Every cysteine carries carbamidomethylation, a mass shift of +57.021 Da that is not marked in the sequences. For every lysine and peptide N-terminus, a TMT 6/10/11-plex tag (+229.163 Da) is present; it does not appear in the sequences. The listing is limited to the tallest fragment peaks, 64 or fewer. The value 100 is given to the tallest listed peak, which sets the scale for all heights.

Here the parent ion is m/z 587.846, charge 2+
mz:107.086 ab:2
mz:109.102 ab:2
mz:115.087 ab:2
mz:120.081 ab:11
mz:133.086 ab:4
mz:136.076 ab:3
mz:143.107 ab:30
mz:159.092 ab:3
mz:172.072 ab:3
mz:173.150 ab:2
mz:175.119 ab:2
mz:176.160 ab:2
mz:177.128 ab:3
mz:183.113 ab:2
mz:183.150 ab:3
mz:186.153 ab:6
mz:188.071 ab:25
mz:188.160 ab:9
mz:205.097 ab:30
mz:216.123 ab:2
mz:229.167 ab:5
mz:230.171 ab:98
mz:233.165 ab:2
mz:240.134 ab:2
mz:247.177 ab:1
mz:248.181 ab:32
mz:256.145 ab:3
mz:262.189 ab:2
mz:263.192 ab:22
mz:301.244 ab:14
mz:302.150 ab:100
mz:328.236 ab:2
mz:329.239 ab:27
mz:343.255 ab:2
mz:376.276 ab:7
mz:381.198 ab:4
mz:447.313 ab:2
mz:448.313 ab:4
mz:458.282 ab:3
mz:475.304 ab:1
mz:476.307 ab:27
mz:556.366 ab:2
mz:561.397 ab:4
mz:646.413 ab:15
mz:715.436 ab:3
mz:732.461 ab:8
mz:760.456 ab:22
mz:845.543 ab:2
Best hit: VFLGNLPW 99%
Molecular formula: C56[13C]4H88N11[15N]O12 | Calculated monoisotopic mass: 1173.6749 Da | Matched intensity: 65% | Bonds covered: 6 of 7 | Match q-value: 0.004 | Observed mass: 1173.677 Da
Assignments: y2 = 302.150, intact tag = 230.171, y1 = 205.097, b2 = 476.307, b1 = 329.239, b5 = 760.456, b4 = 646.413, a1 = 301.244, imm(F) = 120.081, a5 = 732.461, a2 = 448.313, a3 = 561.397, imm(W) = 159.092, int(GN) = 172.072

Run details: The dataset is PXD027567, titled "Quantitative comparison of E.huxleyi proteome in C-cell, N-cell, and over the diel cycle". Species of origin: Emiliania huxleyi. Cells sonicated in SDS buffer, FASP/on-filter tryptic digest, TMT labelling, C18 desalting; nanoLC (EASY-nLC 1000, C18, 4 h gradient) on Q Exactive HF. Proteins were proteolysed with trypsin. Acquisition details: instrument Q Exactive HF, fragmentation HCD.